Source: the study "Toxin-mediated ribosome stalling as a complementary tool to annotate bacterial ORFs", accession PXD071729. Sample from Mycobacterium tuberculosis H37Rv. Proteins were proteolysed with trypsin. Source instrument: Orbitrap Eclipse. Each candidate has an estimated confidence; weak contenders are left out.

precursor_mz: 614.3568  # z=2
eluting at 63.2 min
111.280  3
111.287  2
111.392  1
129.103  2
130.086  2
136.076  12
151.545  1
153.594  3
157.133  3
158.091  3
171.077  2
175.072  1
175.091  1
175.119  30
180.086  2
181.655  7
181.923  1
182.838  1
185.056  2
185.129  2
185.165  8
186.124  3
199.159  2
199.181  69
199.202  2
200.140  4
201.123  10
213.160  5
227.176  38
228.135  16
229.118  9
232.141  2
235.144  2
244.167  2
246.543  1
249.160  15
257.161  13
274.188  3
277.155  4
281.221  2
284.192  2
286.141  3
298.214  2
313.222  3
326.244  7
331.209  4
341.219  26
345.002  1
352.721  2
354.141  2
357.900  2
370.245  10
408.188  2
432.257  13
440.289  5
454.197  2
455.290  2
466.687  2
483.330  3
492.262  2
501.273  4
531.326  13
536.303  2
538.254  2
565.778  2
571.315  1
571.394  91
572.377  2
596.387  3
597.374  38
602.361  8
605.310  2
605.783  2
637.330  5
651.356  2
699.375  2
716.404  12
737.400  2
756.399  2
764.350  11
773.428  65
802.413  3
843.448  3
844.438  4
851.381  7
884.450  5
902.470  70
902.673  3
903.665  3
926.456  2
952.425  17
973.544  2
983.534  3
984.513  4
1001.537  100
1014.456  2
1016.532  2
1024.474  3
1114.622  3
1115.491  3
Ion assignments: {"y1-NH3": 158.09, "y1": 175.12, "IV-CO internal": 185.17, "a2": 199.18, "VT internal": 201.12, "IV internal": 213.16, "b2": 227.18, "VE internal": 229.12, "y2-NH3": 257.16, "y2": 274.19, "VEG internal": 286.14, "b3": 326.24, "y3": 331.21, "y4": 432.26, "b4": 455.29, "y10 2+": 501.27, "y5": 531.33, "y6": 602.36, "y7-NH3": 699.38, "y7": 716.40, "y8-NH3": 756.40, "y8": 773.43, "y9": 902.47, "y10-H2O": 983.53, "y10-NH3": 984.51, "y10": 1001.54, "y11": 1114.62}
Possible peptides:
1) LIVEGNAVTGVR (prob. 0.99)
Mods: none | Formula: C53H94N16O17 | Error: +0.6 ppm | Share of listed intensity explained: 56% | Protein match: KsdD-like steroid dehydrogenase Rv0785 (Rv0785, P71838) | Position in protein: 192-203 | Organism: Mycobacterium tuberculosis | Precursor neutral mass: 1226.699 Da | Residues whose order the peaks leave open: none